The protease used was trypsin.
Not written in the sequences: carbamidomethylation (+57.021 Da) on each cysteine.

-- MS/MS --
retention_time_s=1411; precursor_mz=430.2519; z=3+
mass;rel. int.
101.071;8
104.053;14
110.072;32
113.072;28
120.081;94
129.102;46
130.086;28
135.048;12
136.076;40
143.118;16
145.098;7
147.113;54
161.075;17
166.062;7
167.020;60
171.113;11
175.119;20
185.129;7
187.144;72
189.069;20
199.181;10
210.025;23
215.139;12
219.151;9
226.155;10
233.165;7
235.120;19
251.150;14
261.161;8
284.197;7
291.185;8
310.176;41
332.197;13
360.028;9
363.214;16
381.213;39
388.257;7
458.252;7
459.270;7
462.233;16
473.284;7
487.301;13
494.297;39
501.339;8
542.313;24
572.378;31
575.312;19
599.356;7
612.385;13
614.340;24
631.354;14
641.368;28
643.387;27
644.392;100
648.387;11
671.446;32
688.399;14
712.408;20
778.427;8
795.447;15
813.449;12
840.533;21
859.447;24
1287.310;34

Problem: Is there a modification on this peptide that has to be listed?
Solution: No, none.

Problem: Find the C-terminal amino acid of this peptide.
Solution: It is lysine (K).

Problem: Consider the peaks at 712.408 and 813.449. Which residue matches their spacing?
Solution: Observed difference: 101.041. Matching residue: threonine (T). Residue mass: 101.048.

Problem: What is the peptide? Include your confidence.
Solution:
1. KPHLTAFLAYK (confidence 99%)

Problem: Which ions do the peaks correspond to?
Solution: 120.08 F immonium | 147.11 y1 | 129.10 y1-H2O | 310.18 y2 | 136.08 Y immonium | 381.21 y3 | 494.30 y4 | 110.07 H immonium | 130.09 y1-NH3 | 641.37 y5 | 712.41 y6 | 363.21 b3 | 795.45 b7 | 631.35 b6-NH3 | 332.20 int. AFL | 813.45 y7 | 648.39 b6 | 226.16 b2 | 778.43 b7-NH3 | 459.27 b4-NH3